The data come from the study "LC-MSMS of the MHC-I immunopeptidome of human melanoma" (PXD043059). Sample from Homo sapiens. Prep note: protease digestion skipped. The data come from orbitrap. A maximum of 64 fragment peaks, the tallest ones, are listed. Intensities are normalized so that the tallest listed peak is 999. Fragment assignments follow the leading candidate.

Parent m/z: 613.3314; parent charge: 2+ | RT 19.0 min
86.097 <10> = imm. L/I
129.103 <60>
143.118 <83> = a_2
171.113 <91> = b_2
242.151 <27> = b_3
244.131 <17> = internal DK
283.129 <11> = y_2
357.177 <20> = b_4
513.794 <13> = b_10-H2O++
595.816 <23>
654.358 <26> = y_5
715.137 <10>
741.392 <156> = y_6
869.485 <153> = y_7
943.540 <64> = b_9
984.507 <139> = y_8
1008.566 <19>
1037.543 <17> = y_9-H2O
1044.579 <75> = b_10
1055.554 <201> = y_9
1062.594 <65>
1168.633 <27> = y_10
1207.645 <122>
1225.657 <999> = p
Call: GLADKSSRKTY
How sure: 99%
PTMs: none | Molecular formula: C52H88N16O18 | Calculated mass: 1224.6463 Da | Mass error: +1.6 ppm | Bond coverage: 8 of 10 | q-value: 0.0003 | Protein's organism: Homo sapiens | Neutral mass: 1224.648 Da